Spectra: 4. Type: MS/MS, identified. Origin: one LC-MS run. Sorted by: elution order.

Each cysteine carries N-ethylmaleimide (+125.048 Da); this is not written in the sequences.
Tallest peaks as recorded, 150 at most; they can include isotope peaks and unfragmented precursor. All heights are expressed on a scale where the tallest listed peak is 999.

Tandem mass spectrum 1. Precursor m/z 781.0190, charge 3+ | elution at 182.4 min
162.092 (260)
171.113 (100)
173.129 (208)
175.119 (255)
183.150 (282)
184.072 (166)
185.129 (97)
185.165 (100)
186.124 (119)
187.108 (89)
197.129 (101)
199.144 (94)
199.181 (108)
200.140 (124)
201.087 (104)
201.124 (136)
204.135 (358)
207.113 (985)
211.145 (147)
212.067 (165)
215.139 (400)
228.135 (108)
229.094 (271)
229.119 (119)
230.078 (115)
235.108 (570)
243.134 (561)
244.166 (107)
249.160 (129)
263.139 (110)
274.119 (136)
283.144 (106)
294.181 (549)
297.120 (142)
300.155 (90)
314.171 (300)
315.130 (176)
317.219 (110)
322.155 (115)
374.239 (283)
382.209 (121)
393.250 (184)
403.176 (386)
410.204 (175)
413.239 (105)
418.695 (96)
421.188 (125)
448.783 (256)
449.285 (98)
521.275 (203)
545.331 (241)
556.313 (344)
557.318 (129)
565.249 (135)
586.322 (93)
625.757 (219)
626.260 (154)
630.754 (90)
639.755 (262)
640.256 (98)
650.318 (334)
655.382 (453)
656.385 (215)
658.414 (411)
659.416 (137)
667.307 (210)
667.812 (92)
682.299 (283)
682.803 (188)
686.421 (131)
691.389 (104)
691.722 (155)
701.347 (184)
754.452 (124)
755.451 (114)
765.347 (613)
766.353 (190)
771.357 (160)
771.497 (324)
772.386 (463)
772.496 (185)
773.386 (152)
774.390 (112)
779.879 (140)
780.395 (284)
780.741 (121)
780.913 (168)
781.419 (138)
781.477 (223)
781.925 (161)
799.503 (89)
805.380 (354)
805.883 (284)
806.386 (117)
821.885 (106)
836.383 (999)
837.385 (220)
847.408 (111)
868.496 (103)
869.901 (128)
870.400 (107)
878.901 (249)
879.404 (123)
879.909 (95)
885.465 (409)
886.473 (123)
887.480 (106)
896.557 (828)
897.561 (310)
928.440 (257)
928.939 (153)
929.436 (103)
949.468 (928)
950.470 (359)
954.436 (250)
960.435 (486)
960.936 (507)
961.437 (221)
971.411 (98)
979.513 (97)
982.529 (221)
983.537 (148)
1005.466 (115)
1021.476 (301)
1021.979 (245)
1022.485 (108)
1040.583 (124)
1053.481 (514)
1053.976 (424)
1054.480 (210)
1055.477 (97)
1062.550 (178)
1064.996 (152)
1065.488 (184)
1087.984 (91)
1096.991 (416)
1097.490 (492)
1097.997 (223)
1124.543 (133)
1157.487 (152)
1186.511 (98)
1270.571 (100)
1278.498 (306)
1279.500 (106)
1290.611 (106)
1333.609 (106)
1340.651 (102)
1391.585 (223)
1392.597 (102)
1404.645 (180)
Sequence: FSWYNTHNCILADEM(+15.99)GLGK via the M+1 peak [confident]
Ions assigned: 204.14 y2 | 317.22 y3 | 374.24 y4 | 521.28 y5 | 650.32 y6 | 765.35 y7 | 836.38 y8 | 418.70 y8^2 | 949.47 y9 | 1062.55 y10 | 1290.61 y11 | 1404.65 y12 | 771.36 y13^2 | 821.89 y14^2 | 878.90 y15^2 | 960.44 y16^2 | 1053.48 y17^2 | 1096.99 y18^2 | 235.11 b2 | 421.19 b3 | 1278.50 b9 | 639.76 b9^2 | 1391.59 b10 | 186.12 y2-18 | 187.11 y2-17 | 586.32 y6-64 | 701.35 y7-64 | 772.39 y8-64 | 885.47 y9-64 | 1340.65 y12-64 | 869.90 y15-18^2 | 928.44 y16-64^2 | 1021.48 y17-64^2 | 1065.00 y18-64^2 | 1087.98 y18-18^2 | 403.18 b3-18 | 630.75 b9-18^2 | 207.11 a2 | 228.14 int(GLG) | 300.16 int(LAD) | 413.24 int(ILAD) | 640.26 b9^2 iso1 | 766.35 y7 iso1 | 773.39 y8-64 iso1 | 774.39 y8-64 iso2 | 837.39 y8 iso1 | 870.40 y15-18^2 iso1 | 879.40 y15^2 iso1 | 879.91 y15^2 iso2 | 886.47 y9-64 iso1 | 887.48 y9-64 iso2 | 928.94 y16-64^2 iso1 | 929.44 y16-64^2 iso2 | 950.47 y9 iso1 | 960.94 y16^2 iso1 | 961.44 y16^2 iso2 | 1021.98 y17-64^2 iso1 | 1022.49 y17-64^2 iso2 | 1053.98 y17^2 iso1 | 1054.48 y17^2 iso2 | 1097.49 y18^2 iso1 | 1098.00 y18^2 iso2 | 1279.50 b9 iso1 | 1392.60 b10 iso1

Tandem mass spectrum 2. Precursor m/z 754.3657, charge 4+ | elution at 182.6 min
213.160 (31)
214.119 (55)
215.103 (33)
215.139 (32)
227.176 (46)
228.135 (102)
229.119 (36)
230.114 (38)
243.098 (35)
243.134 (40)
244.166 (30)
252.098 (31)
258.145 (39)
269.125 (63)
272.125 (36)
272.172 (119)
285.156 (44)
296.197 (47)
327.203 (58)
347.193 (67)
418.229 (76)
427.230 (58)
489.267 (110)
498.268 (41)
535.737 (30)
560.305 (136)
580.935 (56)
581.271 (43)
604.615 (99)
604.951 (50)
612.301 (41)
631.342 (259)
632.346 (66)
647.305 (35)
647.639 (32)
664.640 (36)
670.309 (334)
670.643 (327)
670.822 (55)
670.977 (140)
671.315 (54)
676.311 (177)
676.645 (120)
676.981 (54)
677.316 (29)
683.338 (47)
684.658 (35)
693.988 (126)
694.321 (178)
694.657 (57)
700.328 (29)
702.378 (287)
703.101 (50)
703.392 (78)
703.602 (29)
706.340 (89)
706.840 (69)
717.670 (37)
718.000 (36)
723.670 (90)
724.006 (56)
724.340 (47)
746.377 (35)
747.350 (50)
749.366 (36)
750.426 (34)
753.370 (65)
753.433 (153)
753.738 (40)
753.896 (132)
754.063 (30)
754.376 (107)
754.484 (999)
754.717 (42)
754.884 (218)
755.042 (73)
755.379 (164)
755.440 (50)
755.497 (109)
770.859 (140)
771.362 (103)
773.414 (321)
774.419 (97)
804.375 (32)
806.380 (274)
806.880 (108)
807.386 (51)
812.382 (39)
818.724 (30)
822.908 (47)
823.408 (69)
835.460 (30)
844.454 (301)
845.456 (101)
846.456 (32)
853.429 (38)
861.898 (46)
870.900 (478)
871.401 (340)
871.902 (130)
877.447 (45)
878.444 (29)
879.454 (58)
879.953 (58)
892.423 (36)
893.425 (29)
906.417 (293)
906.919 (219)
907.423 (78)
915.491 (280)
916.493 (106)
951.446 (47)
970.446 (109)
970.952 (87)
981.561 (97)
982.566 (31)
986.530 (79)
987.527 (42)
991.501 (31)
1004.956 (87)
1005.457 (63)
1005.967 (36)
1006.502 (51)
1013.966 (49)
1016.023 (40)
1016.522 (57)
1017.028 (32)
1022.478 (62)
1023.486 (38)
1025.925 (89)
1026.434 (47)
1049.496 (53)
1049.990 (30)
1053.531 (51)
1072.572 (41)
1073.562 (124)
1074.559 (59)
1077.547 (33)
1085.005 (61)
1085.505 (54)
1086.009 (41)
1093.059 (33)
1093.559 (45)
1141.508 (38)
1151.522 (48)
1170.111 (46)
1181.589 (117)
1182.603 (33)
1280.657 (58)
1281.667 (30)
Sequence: GPKEEAAEEEAKAAEAEAQSAAAAAAAAAAEK via the M+2 peak [confident]
Ions assigned: 347.19 y3 | 418.23 y4 | 489.27 y5 | 560.31 y6 | 631.34 y7 | 702.38 y8 | 773.41 y9 | 844.45 y10 | 915.49 y11 | 986.53 y12 | 1073.56 y13 | 612.30 b6 | 683.34 b7 | 812.38 b8 | 535.74 b10^2 | 1141.51 b11 | 670.82 b13^2 | 706.34 b14^2 | 770.86 b15^2 | 806.38 b16^2 | 870.90 b17^2 | 580.94 b17^3 | 906.42 b18^2 | 604.62 b18^3 | 970.45 b19^2 | 647.31 b19^3 | 1013.97 b20^2 | 676.31 b20^3 | 1049.50 b21^2 | 1085.01 b22^2 | 723.67 b22^3 | 747.35 b23^3 | 258.15 y2-18 | 861.90 b17-18^2 | 1004.96 b20-18^2 | 749.37 p-18^4 | 214.12 int(AAA) | 230.11 int(SAA) | 272.13 int(EAA) | 285.16 int(AAAA) | 581.27 b17^3 iso1 | 604.95 b18^3 iso1 | 632.35 y7 iso1 | 647.64 b19^3 iso1 | 676.65 b20^3 iso1 | 676.98 b20^3 iso2 | 677.32 b20^3 iso3 | 706.84 b14^2 iso1 | 724.01 b22^3 iso1 | 724.34 b22^3 iso2 | 771.36 b15^2 iso1 | 774.42 y9 iso1 | 806.88 b16^2 iso1 | 807.39 b16^2 iso2 | 845.46 y10 iso1 | 846.46 y10 iso2 | 871.40 b17^2 iso1 | 871.90 b17^2 iso2 | 906.92 b18^2 iso1 | 907.42 b18^2 iso2 | 916.49 y11 iso1 | 970.95 b19^2 iso1 | 987.53 y12 iso1 | 1005.46 b20-18^2 iso1 | 1005.97 b20-18^2 iso2 | 1049.99 b21^2 iso1 | 1074.56 y13 iso1 | 1085.51 b22^2 iso1 | 1086.01 b22^2 iso2

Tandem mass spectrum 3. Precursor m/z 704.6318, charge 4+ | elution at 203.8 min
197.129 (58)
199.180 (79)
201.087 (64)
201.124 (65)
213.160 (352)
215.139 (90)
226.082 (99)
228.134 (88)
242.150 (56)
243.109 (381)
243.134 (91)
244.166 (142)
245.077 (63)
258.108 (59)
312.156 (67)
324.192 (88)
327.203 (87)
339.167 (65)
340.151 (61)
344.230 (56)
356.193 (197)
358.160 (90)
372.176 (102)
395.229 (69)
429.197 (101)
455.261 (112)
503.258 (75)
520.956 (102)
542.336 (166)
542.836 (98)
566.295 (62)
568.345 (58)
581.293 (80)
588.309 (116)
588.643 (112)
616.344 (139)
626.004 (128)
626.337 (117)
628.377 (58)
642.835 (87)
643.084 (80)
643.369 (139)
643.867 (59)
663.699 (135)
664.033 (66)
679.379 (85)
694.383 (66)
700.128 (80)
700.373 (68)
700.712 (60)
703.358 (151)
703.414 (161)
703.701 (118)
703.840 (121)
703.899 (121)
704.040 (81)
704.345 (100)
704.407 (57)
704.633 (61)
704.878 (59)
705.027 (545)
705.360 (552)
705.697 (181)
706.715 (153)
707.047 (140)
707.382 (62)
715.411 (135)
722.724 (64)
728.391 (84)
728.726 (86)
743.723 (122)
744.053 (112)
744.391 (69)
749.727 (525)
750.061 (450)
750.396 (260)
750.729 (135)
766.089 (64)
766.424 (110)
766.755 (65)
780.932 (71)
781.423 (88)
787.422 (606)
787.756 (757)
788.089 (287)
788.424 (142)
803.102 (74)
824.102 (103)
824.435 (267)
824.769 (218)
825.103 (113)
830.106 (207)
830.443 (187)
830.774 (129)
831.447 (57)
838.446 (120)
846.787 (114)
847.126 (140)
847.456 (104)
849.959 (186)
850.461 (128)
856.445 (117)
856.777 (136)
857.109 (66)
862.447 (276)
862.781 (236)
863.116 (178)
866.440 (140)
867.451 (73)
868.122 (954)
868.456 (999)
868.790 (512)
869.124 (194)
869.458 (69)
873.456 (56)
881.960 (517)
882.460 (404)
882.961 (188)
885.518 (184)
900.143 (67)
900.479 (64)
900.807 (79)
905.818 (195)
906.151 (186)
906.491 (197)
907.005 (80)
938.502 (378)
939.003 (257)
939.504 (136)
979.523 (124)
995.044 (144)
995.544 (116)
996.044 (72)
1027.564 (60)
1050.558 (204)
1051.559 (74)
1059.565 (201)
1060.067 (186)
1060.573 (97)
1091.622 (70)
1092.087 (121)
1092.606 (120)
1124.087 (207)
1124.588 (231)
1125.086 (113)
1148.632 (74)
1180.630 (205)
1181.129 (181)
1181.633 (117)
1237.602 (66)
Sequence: VLNQLEELLSDM(+15.99)KSDVSRLPATLAR via the M+1 peak [confident]
Ions assigned: 628.38 y6 | 542.34 y10^2 | 643.37 y12^2 | 780.93 y14^2 | 520.96 y14^3 | 838.45 y15^2 | 881.96 y16^2 | 588.31 y16^3 | 938.50 y17^2 | 626.00 y17^3 | 995.04 y18^2 | 663.70 y18^3 | 1059.57 y19^2 | 706.72 y19^3 | 1124.09 y20^2 | 749.73 y20^3 | 1180.63 y21^2 | 787.42 y21^3 | 830.11 y22^3 | 868.12 y23^3 | 905.82 y24^3 | 213.16 b2 | 327.20 b3 | 455.26 b4 | 568.35 b5 | 849.96 y16-64^2 | 1027.56 y19-64^2 | 1050.56 y19-18^2 | 1092.09 y20-64^2 | 1148.63 y21-64^2 | 679.38 b6-18 | 700.13 p-17^4 | 197.13 int(TL-18) | 201.12 int(LS) | 215.14 int(TL) | 228.13 int(LN) | 242.15 int(QL) | 243.11 int(NQ) | 243.13 int(LE) | 356.19 int(LNQ) | 372.18 int(LEE) | 542.84 y10^2 iso1 | 588.64 y16^3 iso1 | 626.34 y17^3 iso1 | 643.87 y12^2 iso1 | 664.03 y18^3 iso1 | 700.37 p-17^4 iso1 | 707.05 y19^3 iso1 | 707.38 y19^3 iso2 | 750.06 y20^3 iso1 | 750.40 y20^3 iso2 | 750.73 y20^3 iso3 | 787.76 y21^3 iso1 | 788.09 y21^3 iso2 | 788.42 y21^3 iso3 | 830.44 y22^3 iso1 | 830.77 y22^3 iso2 | 850.46 y16-64^2 iso1 | 868.46 y23^3 iso1 | 868.79 y23^3 iso2 | 869.12 y23^3 iso3 | 882.46 y16^2 iso1 | 882.96 y16^2 iso2 | 906.15 y24^3 iso1 | 906.49 y24^3 iso2 | 939.00 y17^2 iso1 | 939.50 y17^2 iso2 | 995.54 y18^2 iso1 | 996.04 y18^2 iso2 | 1060.07 y19^2 iso1 | 1060.57 y19^2 iso2 | 1124.59 y20^2 iso1 | 1125.09 y20^2 iso2 | 1181.13 y21^2 iso1 | 1181.63 y21^2 iso2

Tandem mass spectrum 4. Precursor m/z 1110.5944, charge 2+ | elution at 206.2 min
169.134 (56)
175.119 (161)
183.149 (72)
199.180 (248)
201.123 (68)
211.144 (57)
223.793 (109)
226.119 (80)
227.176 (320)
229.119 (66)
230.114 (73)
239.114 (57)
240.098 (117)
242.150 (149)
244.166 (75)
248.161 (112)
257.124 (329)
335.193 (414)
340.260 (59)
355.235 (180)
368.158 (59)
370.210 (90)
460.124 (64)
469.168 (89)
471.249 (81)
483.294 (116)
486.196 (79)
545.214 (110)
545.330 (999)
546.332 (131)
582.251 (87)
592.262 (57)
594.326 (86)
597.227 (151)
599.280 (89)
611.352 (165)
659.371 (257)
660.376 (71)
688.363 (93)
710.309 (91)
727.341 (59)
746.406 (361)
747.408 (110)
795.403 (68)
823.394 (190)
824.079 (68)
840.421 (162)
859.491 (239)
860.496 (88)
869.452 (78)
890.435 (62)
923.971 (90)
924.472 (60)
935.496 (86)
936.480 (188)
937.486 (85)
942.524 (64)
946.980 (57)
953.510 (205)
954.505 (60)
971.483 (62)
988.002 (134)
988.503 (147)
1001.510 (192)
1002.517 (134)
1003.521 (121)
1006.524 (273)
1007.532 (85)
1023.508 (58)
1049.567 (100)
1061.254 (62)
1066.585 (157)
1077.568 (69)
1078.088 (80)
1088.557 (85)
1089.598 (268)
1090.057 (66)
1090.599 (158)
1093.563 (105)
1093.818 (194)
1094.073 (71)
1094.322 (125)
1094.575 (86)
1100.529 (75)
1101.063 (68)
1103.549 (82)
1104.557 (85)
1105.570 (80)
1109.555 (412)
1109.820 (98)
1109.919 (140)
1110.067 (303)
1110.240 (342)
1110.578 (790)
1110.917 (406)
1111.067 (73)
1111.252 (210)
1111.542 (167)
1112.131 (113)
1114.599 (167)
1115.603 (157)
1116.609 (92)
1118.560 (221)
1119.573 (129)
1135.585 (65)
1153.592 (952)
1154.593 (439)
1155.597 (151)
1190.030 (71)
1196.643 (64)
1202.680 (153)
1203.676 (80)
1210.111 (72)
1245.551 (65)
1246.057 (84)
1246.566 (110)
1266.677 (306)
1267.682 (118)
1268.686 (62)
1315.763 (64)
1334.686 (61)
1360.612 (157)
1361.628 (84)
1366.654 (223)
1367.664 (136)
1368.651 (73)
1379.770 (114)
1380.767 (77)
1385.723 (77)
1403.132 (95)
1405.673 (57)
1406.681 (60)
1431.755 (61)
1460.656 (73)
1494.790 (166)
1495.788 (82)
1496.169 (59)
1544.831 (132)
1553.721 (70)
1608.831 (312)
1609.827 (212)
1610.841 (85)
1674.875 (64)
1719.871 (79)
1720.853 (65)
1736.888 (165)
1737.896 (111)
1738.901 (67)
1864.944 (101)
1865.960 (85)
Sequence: ILQQQNDLIFM(+15.99)LSNPLSTK via the M+1 peak [confident]
Ions assigned: 248.16 y2 | 335.19 y3 | 545.33 y5 | 659.37 y6 | 746.41 y7 | 859.49 y8 | 1006.52 y9 | 1153.59 y10 | 1266.68 y11 | 1379.77 y12 | 1494.79 y13 | 1608.83 y14 | 1736.89 y15 | 1864.94 y16 | 227.18 b2 | 355.24 b3 | 483.29 b4 | 611.35 b5 | 840.42 b7 | 953.51 b8 | 1066.59 b9 | 942.52 y9-64 | 1089.60 y10-64 | 1135.59 y10-18 | 1202.68 y11-64 | 1315.76 y12-64 | 1544.83 y14-64 | 1719.87 y15-17 | 923.97 y16-18^2 | 988.00 y17-18^2 | 594.33 b5-17 | 823.39 b7-17 | 935.50 b8-18 | 936.48 b8-17 | 1049.57 b9-17 | 199.18 a2 | 1078.09 p-64^2 | 183.15 int(PL-28) | 201.12 int(LS) | 211.14 int(PL) | 229.12 int(DL) | 242.15 int(LQ) | 257.12 int(QQ) | 370.21 int(LQQ) | 486.20 int(QQND) | 546.33 y5 iso1 | 660.38 y6 iso1 | 747.41 y7 iso1 | 860.50 y8 iso1 | 924.47 y16-18^2 iso1 | 937.49 b8-17 iso1 | 988.50 y17-18^2 iso1 | 1007.53 y9 iso1 | 1090.60 y10-64 iso1 | 1154.59 y10 iso1 | 1155.60 y10 iso2 | 1203.68 y11-64 iso1 | 1267.68 y11 iso1 | 1268.69 y11 iso2 | 1380.77 y12 iso1 | 1495.79 y13 iso1 | 1609.83 y14 iso1 | 1610.84 y14 iso2 | 1737.90 y15 iso1 | 1738.90 y15 iso2 | 1865.96 y16 iso1

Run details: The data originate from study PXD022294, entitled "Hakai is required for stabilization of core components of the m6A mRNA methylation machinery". Sample species: Drosophila melanogaster. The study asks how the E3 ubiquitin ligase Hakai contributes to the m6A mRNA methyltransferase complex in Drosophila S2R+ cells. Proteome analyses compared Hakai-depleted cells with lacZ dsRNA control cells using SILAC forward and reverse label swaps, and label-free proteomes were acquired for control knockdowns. Experimental condition: strain: S2R+; material: cells; genotype: control knockdown (lacZ dsRNA). Peptides were generated by digestion with trypsin. Fragment spectra were generated by HCD and measured on Q Exactive Plus.